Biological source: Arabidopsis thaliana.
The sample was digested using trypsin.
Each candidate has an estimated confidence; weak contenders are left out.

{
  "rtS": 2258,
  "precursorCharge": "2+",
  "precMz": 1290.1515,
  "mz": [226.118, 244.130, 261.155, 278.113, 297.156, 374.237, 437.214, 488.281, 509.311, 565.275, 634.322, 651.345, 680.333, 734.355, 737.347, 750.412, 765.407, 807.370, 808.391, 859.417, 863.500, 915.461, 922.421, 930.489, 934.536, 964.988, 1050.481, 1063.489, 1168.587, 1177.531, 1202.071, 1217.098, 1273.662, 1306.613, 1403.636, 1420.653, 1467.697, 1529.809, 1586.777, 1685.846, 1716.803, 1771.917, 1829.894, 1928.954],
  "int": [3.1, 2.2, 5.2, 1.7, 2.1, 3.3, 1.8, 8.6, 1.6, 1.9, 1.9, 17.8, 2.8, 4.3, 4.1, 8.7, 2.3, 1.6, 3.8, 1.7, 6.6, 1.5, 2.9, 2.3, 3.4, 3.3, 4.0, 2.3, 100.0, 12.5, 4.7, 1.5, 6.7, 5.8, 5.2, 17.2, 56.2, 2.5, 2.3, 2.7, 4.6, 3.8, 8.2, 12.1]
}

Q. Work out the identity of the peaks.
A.
261.16	y2 +NK
374.24	y3 +I
488.28	y4 +N
651.35	y5 +Y
750.41	y6 +V
863.50	y7 +L
934.54	y8 +A
1529.81	y13
765.41	y13^2+
1771.92	y15 +NQ
1168.59	y20^2+
244.13	b2 +KD
680.33	b6
808.39	b7 +Q
922.42	b8 +N
1050.48	b9 +Q
1306.61	b11 +QQ
1420.65	b12 +N
1716.80	b15 +PQA
1829.89	b16 +L
915.46	b16^2+
1928.95	b17 +V
964.99	b17^2+
1217.10	b21^2+
634.32	y5-17
226.12	b2-18
1403.64	b12-17
278.11	internal YN
297.16	internal PQA
437.21	internal PPNQ
509.31	internal PQALV
565.28	internal PPNQQ

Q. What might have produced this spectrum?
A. KDPPNQQNQQQNPQALVYNINK
Certainty: firm